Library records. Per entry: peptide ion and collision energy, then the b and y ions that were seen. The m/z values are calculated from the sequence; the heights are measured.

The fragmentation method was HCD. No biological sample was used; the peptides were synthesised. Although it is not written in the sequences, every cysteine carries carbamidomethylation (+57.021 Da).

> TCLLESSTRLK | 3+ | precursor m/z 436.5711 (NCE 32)
147.1128 39 y1
260.1969 12 y2
262.0856 47 b2
302.6925 4 y5 2+
375.1697 21 b3
410.7298 25 y7 2+
416.2980 7 y3
467.2718 35 y8 2+
488.2537 6 b4
517.3456 21 y4
523.8138 20 y9 2+
603.8292 10 y10 2+
604.3777 34 y5
691.4097 100 y6
820.4523 90 y7
933.5364 36 y8

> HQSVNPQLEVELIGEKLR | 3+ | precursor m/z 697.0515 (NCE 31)
175.1190 10 y1
226.6162 1 b4 2+
266.1248 26 b2
283.6377 2 b5 2+
288.2030 5 y2
301.6847 3 y5 2+
332.1641 14 b6 2+
353.1568 4 b3
358.2267 10 y6 2+
396.1934 32 b7 2+
414.7687 8 y7 2+
416.2980 12 y3
452.2252 12 b4
452.7354 30 b8 2+
479.2900 6 y8 2+
517.2567 28 b9 2+
528.8242 8 y9 2+
545.3406 9 y4
566.2681 100 b5
566.7909 12 b10 2+
593.3455 3 y10 2+
602.3621 82 y5
631.3122 4 b11 2+
649.8876 4 y11 2+
663.3209 3 b6
687.8542 2 b12 2+
713.9169 1 y12 2+
715.4461 55 y6
762.4432 22 y13 2+
791.3795 45 b7
819.4647 6 y14 2+
828.5302 41 y7
868.9989 2 y15 2+
904.4636 16 b8
912.5149 7 y16 2+
957.5728 57 y8
976.5442 3 y17 2+
1033.5061 24 b9
1056.6411 32 y9
1132.5746 5 b10
1185.6837 30 y10
1261.6172 10 b11
1298.7678 18 y11
1374.7012 4 b12
1426.8264 1 y12
1523.8792 3 y13

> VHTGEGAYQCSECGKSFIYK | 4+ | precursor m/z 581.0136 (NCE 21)
147.1128 1 y1
237.1346 3 b2
291.1375 1 b6 2+
310.1761 2 y2
326.6561 11 b7 2+
338.1823 1 b3
408.1878 11 b8 2+
423.2602 1 y3
460.2092 6 y11 3+
472.2170 10 b9 2+
501.7575 3 y8 2+
502.8954 17 y12 3+
524.2463 3 b5
552.2324 10 b10 2+
557.2498 33 y13 3+
566.2788 3 y9 2+
609.7948 27 y10 2+
652.3049 80 b7
657.3607 1 y5
689.8101 100 y11 2+
695.6399 1 y18 3+
753.8394 59 y12 2+
815.3682 17 b8
835.3711 19 y13 2+
899.4004 1 y15 2+
943.4268 3 b9
1131.5503 1 y9
1218.5823 1 y10

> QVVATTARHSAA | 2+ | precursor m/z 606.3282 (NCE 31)
228.1343 39 b2
407.7119 11 y8 2+
492.7647 14 y10 2+
713.3689 26 y7
814.4166 44 y8
885.4537 84 y9
984.5221 100 y10